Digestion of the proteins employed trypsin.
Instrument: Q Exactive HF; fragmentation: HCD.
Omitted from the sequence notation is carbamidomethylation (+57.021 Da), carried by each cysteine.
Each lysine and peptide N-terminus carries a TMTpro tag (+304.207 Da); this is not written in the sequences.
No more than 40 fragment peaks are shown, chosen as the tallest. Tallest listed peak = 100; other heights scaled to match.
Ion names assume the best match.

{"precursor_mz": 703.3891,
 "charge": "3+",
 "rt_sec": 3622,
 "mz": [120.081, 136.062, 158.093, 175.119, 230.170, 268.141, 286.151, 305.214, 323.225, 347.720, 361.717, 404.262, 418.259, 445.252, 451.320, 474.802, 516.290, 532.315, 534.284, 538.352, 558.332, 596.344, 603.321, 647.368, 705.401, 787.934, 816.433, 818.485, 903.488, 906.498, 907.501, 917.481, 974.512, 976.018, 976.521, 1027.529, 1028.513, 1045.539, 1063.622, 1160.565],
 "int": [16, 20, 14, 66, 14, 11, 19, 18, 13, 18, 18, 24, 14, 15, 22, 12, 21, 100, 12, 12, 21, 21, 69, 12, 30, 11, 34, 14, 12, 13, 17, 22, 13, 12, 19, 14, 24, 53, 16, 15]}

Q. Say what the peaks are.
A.
imm. F	120.081
y1-NH3	158.093
y1	175.119
y2-NH3	286.151
intact tag	305.214
b3^2	361.717
b4^2	418.259
y4	445.252
b5^2	474.802
y5	516.290
b6^2	532.315
b2-NH3	558.332
b7^2	596.344
y6	603.321
b3-NH3	705.401
b11-H2O^2	787.934
y8	816.433
b4-NH3	818.485
b14^2	903.488
y9	917.481
y10-H2O	1027.529
y10-NH3	1028.513
y10	1045.539
b6	1063.622
y11	1160.565

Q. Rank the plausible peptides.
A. RNFILDQTNVSAAAQR
ID confidence: 99%